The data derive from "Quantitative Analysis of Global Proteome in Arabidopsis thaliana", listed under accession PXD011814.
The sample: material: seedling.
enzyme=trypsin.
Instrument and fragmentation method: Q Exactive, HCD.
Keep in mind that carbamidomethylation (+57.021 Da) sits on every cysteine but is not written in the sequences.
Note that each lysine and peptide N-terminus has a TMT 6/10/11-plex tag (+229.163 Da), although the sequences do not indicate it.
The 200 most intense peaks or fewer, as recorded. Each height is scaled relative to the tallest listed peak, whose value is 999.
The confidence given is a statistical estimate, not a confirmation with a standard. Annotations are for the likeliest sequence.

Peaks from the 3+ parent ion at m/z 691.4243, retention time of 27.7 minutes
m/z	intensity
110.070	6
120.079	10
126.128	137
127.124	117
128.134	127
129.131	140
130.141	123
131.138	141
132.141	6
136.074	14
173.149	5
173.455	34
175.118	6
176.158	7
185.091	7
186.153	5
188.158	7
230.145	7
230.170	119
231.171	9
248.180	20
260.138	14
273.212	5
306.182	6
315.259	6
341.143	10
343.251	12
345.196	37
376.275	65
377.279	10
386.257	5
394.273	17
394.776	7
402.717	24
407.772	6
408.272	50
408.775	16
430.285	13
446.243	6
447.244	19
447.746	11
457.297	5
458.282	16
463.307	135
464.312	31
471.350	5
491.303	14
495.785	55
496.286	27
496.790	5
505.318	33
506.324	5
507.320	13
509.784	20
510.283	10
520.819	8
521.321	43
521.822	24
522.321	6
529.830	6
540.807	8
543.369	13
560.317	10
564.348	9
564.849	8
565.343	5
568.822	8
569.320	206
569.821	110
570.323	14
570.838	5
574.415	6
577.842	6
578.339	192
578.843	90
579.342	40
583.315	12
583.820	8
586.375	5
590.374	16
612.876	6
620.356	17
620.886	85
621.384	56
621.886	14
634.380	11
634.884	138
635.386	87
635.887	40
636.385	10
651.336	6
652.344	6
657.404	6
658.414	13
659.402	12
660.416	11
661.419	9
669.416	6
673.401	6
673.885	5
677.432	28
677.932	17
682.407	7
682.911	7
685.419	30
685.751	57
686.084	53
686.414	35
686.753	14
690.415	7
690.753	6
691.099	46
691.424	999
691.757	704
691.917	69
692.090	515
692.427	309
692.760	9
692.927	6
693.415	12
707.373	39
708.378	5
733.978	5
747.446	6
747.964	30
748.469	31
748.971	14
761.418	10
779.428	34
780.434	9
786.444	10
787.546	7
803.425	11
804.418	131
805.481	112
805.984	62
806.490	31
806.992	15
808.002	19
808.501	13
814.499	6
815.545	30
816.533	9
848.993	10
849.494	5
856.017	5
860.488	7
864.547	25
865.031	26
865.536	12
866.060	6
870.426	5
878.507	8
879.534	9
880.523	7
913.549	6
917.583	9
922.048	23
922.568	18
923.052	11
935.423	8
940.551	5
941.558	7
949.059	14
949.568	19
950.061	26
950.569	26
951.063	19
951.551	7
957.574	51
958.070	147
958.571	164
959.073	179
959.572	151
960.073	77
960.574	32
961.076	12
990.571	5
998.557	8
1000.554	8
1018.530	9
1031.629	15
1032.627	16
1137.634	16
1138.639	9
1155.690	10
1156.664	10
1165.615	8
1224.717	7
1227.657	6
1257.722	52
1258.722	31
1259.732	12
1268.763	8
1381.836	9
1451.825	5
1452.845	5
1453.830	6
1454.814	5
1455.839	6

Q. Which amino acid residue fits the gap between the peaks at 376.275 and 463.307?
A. The residue matching the gap of 87.032 is serine (S), residue mass 87.032.

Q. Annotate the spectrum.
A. 376.28: y_1 +K, 463.31: y_2 +S, 578.34: y_3 +D, 917.58: y_6 +LLL, 1031.63: y_7 +N, 1257.72: y_9 +PE, 808.00: y_10 2+ +K, 864.55: y_11 2+ +L, 345.20: b_1 +D, 458.28: b_2 +L, 815.55: b_3 +K, 408.27: b_3 2+, 521.32: b_5 2+ +PE, 1155.69: b_6 +N, 1268.76: b_7 +L, 634.88: b_7 2+, 1381.84: b_8 +L, 747.96: b_9 2+ +L, 805.48: b_10 2+ +D, 848.99: b_11 2+ +S, 560.32: y_3-H2O, 673.40: y_4-H2O, 507.32: y_7-H2O 2+, 620.36: y_9-H2O 2+, 856.02: y_11-NH3 2+, 682.91: b_8-NH3 2+, 430.29: a_2, 787.55: a_3, 685.42: precursor-H2O 3+, 685.75: precursor-NH3 3+, 691.42: precursor 3+, 341.14: internal PEN, 471.35: internal LK, 230.17: intact tag, 126.13: tag reporter, 127.12: tag reporter, 128.13: tag reporter, 129.13: tag reporter, 130.14: tag reporter, 131.14: tag reporter, 132.14: tag reporter M+1, 231.17: intact tag M+1, 377.28: y_1 M+1, 408.78: b_3 2+ M+1, 464.31: y_2 M+1, 521.82: b_5 2+ M+1, 522.32: b_5 2+ M+2, 579.34: y_3 M+1, 635.39: b_7 2+ M+1, 635.89: b_7 2+ M+2, 636.39: b_7 2+ M+3, 686.08: precursor-NH3 3+ M+1, 686.41: precursor-NH3 3+ M+2, 686.75: precursor-NH3 3+ M+3, 691.76: precursor 3+ M+1, 692.09: precursor 3+ M+2, 692.43: precursor 3+ M+3, 748.47: b_9 2+ M+1, 748.97: b_9 2+ M+2, 805.98: b_10 2+ M+1, 806.49: b_10 2+ M+2, 806.99: b_10 2+ M+3, 808.50: y_10 2+ M+1, 849.49: b_11 2+ M+1, 1032.63: y_7 M+1, 1258.72: y_9 M+1, 1259.73: y_9 M+2

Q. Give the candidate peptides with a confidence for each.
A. DLKPENLLLDSK
Confidence in the match: confident, 99%

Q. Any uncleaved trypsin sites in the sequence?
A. Zero.

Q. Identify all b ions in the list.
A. b1, b2, b3, b5, b6, b7, b8, b9, b10 and b11.

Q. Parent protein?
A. SNF1-related protein kinase catalytic subunit alpha KIN10 (KIN10, Q38997), residues 142 to 153; number of other genes with the same peptide: 3.

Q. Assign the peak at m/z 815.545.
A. mz=815.545; ion=b_3; description=the first 3 residues (DLK), charge 1+